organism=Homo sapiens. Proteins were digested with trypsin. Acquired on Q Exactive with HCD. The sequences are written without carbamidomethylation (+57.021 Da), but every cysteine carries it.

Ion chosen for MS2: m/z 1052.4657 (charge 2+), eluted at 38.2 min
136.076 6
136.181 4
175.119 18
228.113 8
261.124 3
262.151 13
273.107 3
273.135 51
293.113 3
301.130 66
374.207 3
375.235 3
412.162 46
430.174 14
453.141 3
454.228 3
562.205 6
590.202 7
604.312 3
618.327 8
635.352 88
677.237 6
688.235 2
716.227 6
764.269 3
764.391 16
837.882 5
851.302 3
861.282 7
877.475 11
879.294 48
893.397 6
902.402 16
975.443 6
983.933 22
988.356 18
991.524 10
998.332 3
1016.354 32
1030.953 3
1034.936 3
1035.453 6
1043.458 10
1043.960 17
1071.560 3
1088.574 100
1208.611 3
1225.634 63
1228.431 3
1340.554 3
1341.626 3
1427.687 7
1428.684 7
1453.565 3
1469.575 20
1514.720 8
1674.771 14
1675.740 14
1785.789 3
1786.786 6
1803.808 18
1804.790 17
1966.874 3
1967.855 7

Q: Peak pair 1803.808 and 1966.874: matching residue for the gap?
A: Measured gap 163.066 versus residue mass 163.063: a match to tyrosine (Y).

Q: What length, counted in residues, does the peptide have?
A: It has 17 residues.

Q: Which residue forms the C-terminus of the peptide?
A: R = arginine.

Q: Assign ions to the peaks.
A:
175.119 y1 +R
262.151 y2 +S
375.235 y3 +L
635.352 y5 +PY
764.391 y6 +Q[Deamidated]
877.475 y7 +L
991.524 y8 +N
1088.574 y9 +P
1225.634 y10 +H
1427.687 y12 +SD
1514.720 y13 +S
1674.771 y14 +C
837.882 y14++
1803.808 y15 +E
902.402 y15++
1966.874 y16 +Y
983.933 y16++
301.130 b2 +HY
430.174 b3 +E
590.202 b4 +C
677.237 b5 +S
764.269 b6 +S
879.294 b7 +D
1016.354 b8 +H
1469.575 b12
618.327 y5-NH3
1071.560 y9-NH3
1208.611 y10-NH3
604.312 y10-H2O++
1785.789 y15-H2O
1786.786 y15-NH3
893.397 y15-H2O++
412.162 b3-H2O
861.282 b7-H2O
998.332 b8-H2O
273.135 a2
562.205 a4
851.302 a7
988.356 a8
1043.458 prec-H2O++
1043.960 prec-NH3++
261.124 internal PY
293.113 internal YE
374.207 internal PYL
453.141 internal YEC
454.228 internal PNLQ[Deamidated]
136.076 imm. Y
1428.684 y12 M+1

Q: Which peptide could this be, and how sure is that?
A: HYECSSDHPNLQ[Deamidated]PYLSR
Certainty: very strong, 99%

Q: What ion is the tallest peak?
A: The peak at m/z 1088.574 is assigned to y9, which represents the last 9 residues (PNLQPYLSR), charge 1+.

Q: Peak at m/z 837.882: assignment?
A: m/z 837.882 corresponds to y14++, i.e. the last 14 residues (CSSDHPNLQPYLSR), charge 2+.